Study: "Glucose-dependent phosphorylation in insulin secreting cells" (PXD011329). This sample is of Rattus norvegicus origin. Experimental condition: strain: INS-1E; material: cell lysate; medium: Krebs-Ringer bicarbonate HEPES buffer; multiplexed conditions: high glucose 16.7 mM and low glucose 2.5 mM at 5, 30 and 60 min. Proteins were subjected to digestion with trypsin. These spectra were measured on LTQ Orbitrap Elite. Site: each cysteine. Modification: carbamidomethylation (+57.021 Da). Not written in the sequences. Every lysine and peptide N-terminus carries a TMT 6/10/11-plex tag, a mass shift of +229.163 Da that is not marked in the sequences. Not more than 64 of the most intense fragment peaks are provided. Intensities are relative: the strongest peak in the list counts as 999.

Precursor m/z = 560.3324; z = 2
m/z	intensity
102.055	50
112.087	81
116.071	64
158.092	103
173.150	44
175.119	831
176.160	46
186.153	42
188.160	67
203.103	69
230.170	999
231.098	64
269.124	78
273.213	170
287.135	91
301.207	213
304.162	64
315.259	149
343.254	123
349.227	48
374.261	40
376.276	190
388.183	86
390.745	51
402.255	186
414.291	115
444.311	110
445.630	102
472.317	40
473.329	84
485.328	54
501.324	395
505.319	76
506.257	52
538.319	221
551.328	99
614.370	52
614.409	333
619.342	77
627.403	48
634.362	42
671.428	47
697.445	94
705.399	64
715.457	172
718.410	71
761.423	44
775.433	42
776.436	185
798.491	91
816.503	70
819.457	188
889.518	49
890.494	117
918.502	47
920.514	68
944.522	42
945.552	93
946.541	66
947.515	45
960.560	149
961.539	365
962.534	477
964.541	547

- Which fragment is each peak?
  y1 +R (175.119), y2 +E (304.162), y4 +TT (506.257), y5 +L (619.342), y6 +V (718.410), y7 +T (819.457), b1 +A (301.207), b2 +T (402.255), b3 +V (501.324), b4 +L (614.409), b5 +T (715.457), b6 +T (816.503), b7 +E (945.552), y1-NH3 (158.092), y2-NH3 (287.135), y3-NH3 (388.183), b5-H2O (697.445), b6-H2O (798.491), a1 (273.213), a2 (374.261), a3 (473.329), prec-H2O^2 (551.328), TT internal (203.103), TE internal (231.098), immonium E (102.055), immonium R-NH3 (112.087), whole tag (230.170)

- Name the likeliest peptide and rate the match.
  ATVLTTER (confidence 99%)

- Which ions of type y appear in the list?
  y1, y2, y4, y5, y6 and y7.